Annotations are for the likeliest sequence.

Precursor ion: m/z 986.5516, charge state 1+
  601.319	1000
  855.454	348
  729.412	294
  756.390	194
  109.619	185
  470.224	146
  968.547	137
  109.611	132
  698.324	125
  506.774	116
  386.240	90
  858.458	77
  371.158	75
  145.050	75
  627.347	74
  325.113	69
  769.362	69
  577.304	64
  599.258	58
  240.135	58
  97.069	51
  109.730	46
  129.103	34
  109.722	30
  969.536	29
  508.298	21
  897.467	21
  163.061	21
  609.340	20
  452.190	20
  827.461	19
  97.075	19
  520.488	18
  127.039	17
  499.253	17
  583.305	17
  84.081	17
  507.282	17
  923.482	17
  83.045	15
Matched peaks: [(601.319, "y6"), (729.412, "y7"), (858.458, "y8"), (386.240, "b3"), (627.347, "b6"), (756.390, "b7"), (855.454, "b8"), (583.305, "y6-H2O"), (609.340, "b6-H2O"), (827.461, "a8"), (968.547, "precursor-H2O"), (371.158, "int PGSE"), (470.224, "int PGSEV"), (84.081, "imm K-NH3")]
Leading candidate: KEKPGSEVL
How sure: confident, 99%
Mods: none | Elemental formula: C43H75N11O15 | Theoretical neutral mass: 985.5444 Da | Precursor error: -0.1 ppm | Bonds covered: 6 of 8 | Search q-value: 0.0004 | Taxon: Homo sapiens | Neutral mass: 985.544 Da | Order not fixed by the main ion series: P4-S6

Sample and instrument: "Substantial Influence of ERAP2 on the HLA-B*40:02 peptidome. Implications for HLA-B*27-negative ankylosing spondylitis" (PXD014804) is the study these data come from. The sample was prepared from Homo sapiens. No protease was used to prepare these peptides. The mass spectrometer used was Q Exactive, with HCD as the fragmentation method.